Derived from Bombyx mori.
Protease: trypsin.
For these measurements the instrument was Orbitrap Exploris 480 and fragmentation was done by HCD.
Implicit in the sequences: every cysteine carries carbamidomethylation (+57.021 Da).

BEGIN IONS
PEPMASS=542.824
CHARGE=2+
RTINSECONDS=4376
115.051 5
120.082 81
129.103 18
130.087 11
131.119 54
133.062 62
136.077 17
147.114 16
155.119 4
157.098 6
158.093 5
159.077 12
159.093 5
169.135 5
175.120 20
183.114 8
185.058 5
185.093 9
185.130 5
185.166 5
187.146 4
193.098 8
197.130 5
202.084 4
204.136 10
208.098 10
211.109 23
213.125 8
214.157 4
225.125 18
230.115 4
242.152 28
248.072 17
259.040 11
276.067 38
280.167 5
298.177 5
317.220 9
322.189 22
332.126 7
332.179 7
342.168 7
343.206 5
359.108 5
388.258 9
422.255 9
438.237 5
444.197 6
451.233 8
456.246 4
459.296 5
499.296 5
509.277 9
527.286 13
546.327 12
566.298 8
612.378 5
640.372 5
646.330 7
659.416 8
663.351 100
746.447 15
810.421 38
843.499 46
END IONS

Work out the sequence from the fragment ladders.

The precursor at m/z 542.824, charge 2+, has a neutral mass of 1083.633 Da.

Stepping through the y ions from the C-terminus, beginning from water plus a proton (19.018):
y1 147.114: +128.096 = K
y2 204.136: +57.022 = G
y3 317.220: +113.084 = L/I
y4 388.258: +71.038 = A
y5 459.296: +71.038 = A
y6 546.327: +87.031 = S
y7 659.416: +113.089 = L/I
y8 746.447: +87.031 = S
y9 843.499: +97.052 = P
Gap between the last y ion and the whole peptide (MH+): 241.14 = possibly L/I + Q

These singly charged ions give only part of the sequence: [241.14]PSLSAALGK. Each L may be isoleucine.

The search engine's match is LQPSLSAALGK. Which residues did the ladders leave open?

LQ accounts for the 241.14 gap (calc. 241.143).
The peptide's calculated mass is 1083.629 Da.

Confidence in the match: 99%
Annotation:
- 147.114: y1
- 204.136: y2
- 317.220: y3
- 388.258: y4
- 459.296: y5
- 546.327: y6
- 659.416: y7
- 746.447: y8
- 843.499: y9
- 422.255: y9^2
- 242.152: b2
- 129.103: y1-H2O
- 130.087: y1-NH3
- 225.125: b2-NH3
- 214.157: a2
- 230.115: internal-SAA
- 280.167: internal-PSL-H2O
- 298.177: internal-PSL
- 456.246: internal-PSLSA
- 527.286: internal-PSLSAA